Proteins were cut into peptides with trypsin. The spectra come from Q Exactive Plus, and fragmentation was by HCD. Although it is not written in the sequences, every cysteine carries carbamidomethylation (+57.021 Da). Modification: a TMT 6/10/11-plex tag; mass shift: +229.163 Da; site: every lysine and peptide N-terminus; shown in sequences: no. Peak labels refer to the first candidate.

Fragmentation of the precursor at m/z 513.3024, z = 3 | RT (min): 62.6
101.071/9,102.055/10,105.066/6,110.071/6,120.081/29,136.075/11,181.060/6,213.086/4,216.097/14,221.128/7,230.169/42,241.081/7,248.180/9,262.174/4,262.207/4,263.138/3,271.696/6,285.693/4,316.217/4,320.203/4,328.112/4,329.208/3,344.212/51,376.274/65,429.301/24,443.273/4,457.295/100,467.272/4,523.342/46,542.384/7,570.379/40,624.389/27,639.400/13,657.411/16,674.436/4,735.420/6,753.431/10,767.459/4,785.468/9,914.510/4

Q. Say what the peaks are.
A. 376.274 y1; 523.342 y2; 262.174 y2 2+; 624.389 y3; 753.431 y4; 344.212 b1; 457.295 b2; 570.379 b3; 657.411 b4; 785.468 b5; 914.510 b6; 735.420 y4-H2O; 639.400 b4-H2O; 767.459 b5-H2O; 316.217 a1; 429.301 a2; 542.384 a3; 216.097 int(SQ); 101.071 immonium Q; 102.055 immonium E; 120.081 immonium F; 230.169 tag ion

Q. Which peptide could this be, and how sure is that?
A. NLISQETFK
Probability correct: 0.99

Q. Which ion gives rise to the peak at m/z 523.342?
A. Ion: y2. m/z: 523.342. Corresponds to the last 2 residues (FK), charge 1+.

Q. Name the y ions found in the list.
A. y1, y2, y3 and y4.

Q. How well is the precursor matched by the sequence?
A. m/z (calc) = 513.3045; error = -4.1 ppm.